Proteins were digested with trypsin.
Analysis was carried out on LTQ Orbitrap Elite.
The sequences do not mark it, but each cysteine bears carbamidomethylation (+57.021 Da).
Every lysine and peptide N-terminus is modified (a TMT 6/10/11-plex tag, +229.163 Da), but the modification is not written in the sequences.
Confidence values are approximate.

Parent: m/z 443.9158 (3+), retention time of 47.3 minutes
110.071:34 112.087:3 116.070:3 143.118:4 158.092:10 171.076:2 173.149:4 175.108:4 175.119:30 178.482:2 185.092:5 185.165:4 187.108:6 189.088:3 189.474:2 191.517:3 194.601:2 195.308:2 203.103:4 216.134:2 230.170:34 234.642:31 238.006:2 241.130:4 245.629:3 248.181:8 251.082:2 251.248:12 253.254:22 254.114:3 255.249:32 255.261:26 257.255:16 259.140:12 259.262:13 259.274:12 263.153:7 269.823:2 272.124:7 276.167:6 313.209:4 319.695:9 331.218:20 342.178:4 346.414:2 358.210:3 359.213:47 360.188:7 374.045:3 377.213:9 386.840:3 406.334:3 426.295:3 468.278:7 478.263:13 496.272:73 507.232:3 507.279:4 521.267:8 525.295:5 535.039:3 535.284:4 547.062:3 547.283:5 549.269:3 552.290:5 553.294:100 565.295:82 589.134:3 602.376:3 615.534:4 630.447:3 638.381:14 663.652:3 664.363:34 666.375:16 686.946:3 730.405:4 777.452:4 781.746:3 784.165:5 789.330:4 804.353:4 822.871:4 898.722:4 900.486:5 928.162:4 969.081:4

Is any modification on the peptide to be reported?
No, there is none to report.

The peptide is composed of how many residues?
Residues: 10.

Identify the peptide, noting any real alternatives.
EHGLVSTTTR, probability 0.99

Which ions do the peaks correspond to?
110.071 -> imm. H; 112.087 -> imm. R-17; 158.092 -> y1-17; 171.076 -> int ST-18; 175.108 -> int TT-28; 175.119 -> y1; 185.092 -> int TT-18; 187.108 -> int VS; 189.088 -> int ST; 203.103 -> int TT; 230.170 -> intact tag; 259.140 -> y2-17; 276.167 -> y2; 331.218 -> a1; 359.213 -> b1; 360.188 -> y3-17; 377.213 -> y3; 468.278 -> a2; 478.263 -> y4; 496.272 -> b2; 525.295 -> a3; 535.284 -> b3-18; 547.283 -> y5-18; 553.294 -> b3; 565.295 -> y5; 638.381 -> a4; 664.363 -> y6; 666.375 -> b4; 777.452 -> y7

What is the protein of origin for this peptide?
Uncharacterized protein (MGAL_10B089122, A0A8B6C451), residues 288 to 297.

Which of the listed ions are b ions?
b1, b2, b3 and b4.

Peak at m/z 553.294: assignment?
m/z 553.294 = b3; the first 3 residues (EHG), charge 1+.